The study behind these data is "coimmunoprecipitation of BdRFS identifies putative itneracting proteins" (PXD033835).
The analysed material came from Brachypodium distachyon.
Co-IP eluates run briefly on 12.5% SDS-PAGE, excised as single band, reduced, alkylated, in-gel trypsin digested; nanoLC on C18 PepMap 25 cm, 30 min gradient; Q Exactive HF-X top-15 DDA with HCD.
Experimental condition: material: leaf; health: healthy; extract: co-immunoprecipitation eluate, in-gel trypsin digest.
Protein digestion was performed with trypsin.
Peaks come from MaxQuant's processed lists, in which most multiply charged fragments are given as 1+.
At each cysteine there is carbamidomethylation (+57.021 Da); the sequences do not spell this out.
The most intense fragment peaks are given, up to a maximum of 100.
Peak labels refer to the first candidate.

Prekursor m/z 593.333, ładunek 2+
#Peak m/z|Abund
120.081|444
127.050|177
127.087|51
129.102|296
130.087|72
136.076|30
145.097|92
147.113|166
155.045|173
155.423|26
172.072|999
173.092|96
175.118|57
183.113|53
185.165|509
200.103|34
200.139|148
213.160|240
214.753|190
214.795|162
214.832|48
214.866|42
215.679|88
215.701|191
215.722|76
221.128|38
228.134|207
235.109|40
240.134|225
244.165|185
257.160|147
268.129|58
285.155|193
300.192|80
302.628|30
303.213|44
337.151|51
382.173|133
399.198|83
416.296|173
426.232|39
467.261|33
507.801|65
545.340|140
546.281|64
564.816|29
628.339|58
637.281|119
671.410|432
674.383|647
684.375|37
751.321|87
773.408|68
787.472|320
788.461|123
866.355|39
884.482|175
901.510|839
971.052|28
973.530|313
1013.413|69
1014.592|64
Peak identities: y1 +K at 147.113; y2 +R at 303.213; y3 +L at 416.296; y4 +E at 545.340; y5 +E at 674.383; y6 +I at 787.472; y7 +N at 901.510; y8 +I at 1014.592; y8 2+ at 507.801; y9 2+ +N at 564.816; b2 +GN at 172.072; b3 +I at 285.155; b4 +N at 399.198; y1-H2O at 129.102; y1-NH3 at 130.087; y7-NH3 at 884.482; b2-NH3 at 155.045; b3-NH3 at 268.129; b4-NH3 at 382.173; a3 at 257.160; internal NI-CO at 200.139; internal NI at 228.134
Suggested sequence: GNINIEELRK, probability 99%
PTMs: none
Theoretical neutral mass: 1184.6513 Da
From protein: Glycine cleavage system P protein (LOC100845191, I1HQW3)
Location: 686-695
Residues whose order the peaks leave open: none